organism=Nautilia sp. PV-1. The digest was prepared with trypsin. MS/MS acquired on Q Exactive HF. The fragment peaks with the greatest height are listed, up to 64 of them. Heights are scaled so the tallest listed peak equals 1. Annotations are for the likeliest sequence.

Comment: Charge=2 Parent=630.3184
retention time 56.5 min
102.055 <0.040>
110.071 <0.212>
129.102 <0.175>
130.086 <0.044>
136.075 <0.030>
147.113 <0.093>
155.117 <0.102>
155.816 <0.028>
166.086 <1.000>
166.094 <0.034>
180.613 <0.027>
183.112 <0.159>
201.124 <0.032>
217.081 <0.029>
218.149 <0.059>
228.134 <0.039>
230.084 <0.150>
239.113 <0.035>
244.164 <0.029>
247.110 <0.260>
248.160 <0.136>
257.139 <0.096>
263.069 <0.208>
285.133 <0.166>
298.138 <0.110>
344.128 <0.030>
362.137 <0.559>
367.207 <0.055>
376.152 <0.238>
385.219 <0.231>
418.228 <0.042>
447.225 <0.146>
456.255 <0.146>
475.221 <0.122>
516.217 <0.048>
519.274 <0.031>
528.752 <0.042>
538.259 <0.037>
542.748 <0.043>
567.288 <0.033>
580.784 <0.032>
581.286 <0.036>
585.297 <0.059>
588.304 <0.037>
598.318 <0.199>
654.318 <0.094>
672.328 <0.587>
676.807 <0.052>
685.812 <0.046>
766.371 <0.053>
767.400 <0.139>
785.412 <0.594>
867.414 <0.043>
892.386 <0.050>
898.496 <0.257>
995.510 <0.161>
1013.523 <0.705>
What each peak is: y9 (1013.523), y7 (785.412), y6 (672.328), b3 (362.137), b2 (247.110), y8 (898.496), int(M(ox)DL) (376.152), y3 (385.219), immonium H (110.071), int(M(ox)D) (263.069), precursor-CH4SO^2 (598.318), y1-H2O (129.102), y9-H2O (995.510), b2-CH4SO (183.112), a4 (447.225), y4 (456.255), y7-H2O (767.400), y2 (248.160), b4 (475.221), b3-CH4SO (298.138), y6-H2O (654.318), y1 (147.113), y5 (585.297), y3-H2O (367.207), y1-NH3 (130.086), immonium E (102.055), b5 (588.304), y10^2 13C (581.286), int(HT) (239.113), y5-H2O (567.288), int(LS) (201.124), y10^2 (580.784), b3-H2O (344.128), int(SE) (217.081)
Call: VM(ox)DLLSEAHTK (99%)
Formula: C53H90N14O19S
Mass error: -0.4 ppm
Source protein: Hydroxylamine reductase (hcp, B9LA15)
Neutral mass: 1258.622 Da